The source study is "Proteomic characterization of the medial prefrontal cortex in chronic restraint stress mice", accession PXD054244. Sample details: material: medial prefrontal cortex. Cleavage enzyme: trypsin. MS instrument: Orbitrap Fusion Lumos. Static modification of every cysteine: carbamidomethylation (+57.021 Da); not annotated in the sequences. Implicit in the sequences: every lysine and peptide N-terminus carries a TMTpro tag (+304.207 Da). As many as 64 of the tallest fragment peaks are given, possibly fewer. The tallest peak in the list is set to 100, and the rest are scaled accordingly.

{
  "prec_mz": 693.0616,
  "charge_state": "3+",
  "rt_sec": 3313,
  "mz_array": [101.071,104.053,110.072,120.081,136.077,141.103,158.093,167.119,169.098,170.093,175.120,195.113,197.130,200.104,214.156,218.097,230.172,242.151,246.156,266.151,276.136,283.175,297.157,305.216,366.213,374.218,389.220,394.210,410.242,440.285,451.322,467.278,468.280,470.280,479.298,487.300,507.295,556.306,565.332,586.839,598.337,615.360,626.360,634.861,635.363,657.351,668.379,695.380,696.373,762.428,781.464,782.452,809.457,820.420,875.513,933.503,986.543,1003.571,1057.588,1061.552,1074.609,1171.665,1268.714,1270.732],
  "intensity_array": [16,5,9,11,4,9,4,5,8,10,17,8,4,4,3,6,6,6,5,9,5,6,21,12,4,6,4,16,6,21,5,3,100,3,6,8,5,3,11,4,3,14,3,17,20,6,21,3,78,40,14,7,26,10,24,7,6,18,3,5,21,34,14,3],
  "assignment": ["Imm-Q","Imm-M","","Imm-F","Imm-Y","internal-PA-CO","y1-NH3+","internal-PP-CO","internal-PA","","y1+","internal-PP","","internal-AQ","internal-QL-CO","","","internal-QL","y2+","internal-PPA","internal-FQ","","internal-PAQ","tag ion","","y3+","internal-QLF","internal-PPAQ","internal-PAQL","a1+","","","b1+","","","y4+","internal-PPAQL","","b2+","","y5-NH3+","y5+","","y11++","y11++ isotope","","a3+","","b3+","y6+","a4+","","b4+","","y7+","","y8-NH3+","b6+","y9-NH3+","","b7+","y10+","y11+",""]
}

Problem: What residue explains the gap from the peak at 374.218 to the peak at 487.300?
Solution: Gap: 113.082 | Match: leucine or isoleucine (L/I) | Residue mass: 113.084

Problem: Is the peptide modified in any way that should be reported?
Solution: Modifications to report: none.

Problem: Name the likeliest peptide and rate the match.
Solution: YPMIPPAQLFQLQAR
Confidence in the match: 99%

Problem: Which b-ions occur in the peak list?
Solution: b1, b2, b3, b4, b6 and b7.